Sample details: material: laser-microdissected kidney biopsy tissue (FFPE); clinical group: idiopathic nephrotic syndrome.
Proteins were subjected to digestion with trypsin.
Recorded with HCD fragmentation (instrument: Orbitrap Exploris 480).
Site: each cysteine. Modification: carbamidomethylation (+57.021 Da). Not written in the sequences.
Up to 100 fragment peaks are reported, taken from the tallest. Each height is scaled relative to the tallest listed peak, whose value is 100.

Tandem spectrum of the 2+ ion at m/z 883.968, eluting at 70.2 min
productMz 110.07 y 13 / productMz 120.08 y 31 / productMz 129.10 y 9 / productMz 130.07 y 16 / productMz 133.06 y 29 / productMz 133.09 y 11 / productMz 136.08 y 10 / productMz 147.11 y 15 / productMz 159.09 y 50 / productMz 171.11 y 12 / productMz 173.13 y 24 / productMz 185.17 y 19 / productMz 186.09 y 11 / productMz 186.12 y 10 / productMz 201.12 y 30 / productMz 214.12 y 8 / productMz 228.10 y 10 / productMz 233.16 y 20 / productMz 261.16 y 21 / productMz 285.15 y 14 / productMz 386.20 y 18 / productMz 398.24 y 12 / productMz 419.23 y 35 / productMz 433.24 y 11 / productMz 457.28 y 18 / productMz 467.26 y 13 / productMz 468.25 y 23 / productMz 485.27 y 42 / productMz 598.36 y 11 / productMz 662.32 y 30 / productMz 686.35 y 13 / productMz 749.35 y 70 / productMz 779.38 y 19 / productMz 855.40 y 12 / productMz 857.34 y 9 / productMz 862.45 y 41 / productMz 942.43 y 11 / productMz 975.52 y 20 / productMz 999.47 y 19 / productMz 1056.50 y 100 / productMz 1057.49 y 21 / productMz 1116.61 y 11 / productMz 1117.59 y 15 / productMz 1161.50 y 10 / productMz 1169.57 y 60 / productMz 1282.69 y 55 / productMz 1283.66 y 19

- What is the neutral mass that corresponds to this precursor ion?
  1765.921 Da; that is (m/z − 1.00728) times 2.

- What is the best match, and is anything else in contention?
  * SLANVILGGYGTTSTAGGK (99%)

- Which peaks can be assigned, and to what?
  y1 +K 147.11 | y3 +GG 261.16 | y5 +TA 433.24 | y9 779.38 | y11 +GY 999.47 | y12 +G 1056.50 | y13 +L 1169.57 | b2 +SL 201.12 | b4 +AN 386.20 | b5 +V 485.27 | b6 +I 598.36 | y1-H2O 129.10 | y2-H2O 186.12 | b5-H2O 467.26 | b5-NH3 468.25 | a2 173.13 | a5 457.28 | int(AGG) 186.09 | int(ANV) 285.15 | int(LANV) 398.24 | imm(Y) 136.08

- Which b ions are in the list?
  b2, b4, b5 and b6.